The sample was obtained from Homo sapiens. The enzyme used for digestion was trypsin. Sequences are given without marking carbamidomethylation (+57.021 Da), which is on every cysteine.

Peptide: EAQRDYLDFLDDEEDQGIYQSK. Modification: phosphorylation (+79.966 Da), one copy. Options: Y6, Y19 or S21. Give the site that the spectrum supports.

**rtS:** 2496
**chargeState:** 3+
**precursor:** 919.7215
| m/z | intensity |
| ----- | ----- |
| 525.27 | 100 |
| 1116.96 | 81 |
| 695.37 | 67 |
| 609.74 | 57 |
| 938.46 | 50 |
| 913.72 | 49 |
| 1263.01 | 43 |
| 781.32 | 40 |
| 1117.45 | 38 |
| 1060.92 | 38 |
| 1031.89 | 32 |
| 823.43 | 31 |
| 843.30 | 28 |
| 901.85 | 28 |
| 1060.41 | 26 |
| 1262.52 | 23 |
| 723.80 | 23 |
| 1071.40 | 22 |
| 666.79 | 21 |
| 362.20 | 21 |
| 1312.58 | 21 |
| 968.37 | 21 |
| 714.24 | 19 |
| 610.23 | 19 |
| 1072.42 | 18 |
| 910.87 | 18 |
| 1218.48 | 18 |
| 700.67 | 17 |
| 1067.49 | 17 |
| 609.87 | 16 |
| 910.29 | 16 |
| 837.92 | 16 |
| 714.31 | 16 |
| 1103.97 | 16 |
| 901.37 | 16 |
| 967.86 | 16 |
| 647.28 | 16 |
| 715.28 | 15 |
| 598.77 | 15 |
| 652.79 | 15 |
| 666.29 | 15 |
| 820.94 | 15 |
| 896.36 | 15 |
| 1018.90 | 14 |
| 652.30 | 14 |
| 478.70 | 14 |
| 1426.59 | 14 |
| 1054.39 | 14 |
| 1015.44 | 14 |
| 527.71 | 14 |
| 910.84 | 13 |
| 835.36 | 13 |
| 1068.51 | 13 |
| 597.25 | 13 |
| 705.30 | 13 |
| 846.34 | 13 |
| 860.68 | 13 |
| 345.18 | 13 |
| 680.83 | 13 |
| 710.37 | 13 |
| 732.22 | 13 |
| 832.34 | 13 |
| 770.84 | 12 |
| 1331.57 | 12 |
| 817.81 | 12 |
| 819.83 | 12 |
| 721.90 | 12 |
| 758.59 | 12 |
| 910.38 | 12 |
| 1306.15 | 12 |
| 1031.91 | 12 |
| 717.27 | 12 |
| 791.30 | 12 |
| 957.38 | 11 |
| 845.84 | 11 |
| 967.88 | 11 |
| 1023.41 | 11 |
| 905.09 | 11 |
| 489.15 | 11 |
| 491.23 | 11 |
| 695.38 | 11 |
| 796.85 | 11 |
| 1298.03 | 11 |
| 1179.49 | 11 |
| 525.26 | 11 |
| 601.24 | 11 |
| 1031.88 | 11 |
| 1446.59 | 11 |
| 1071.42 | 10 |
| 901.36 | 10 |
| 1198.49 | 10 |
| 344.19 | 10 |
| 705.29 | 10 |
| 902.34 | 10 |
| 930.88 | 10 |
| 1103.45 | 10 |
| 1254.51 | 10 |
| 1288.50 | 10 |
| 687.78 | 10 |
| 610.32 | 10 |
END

Compatible with y4 at 525.27, y6 at 695.37 and b18^2+ at 1116.96: Y6. Not compatible: Y19. y4 at 525.27, y6 at 695.37 and b18^2+ at 1116.96: consistent with Y6, not with S21. Modification site Y6, peptide EAQRDY[+79.9663]LDFLDDEEDQGIYQSK.

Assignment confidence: very strong
Explained peaks: 362.20 y3, 525.27 y4, 695.37 y6, 823.43 y7, 938.46 y8, 1067.49 y9, 598.77 y10^2+, 1426.59 y12, 843.30 b6, 478.70 b7^2+, 1071.42 b8, 1218.48 b9, 609.74 b9^2+, 1331.57 b10, 666.29 b10^2+, 1446.59 b11, 723.80 b11^2+, 781.32 b12^2+, 845.84 b13^2+, 967.86 b15^2+, 1031.89 b16^2+, 1060.41 b17^2+, 1116.96 b18^2+, 1198.49 b19^2+, 1262.52 b20^2+, 344.19 y3-18, 345.18 y3-17, 525.26 y9-18^2+, 647.28 y11-18^2+, 705.29 y12-17^2+, 835.36 y14-17^2+, 1054.39 b8-17, 527.71 b8-17^2+, 601.24 b9-17^2+, 715.28 b11-17^2+, 901.36 b14-18^2+, 901.85 b14-17^2+, 913.72 p-18^3+, 666.79 b10^2+ M+1, 846.34 b13^2+ M+1, 968.37 b15^2+ M+1, 1060.92 b17^2+ M+1, 1263.01 b20^2+ M+1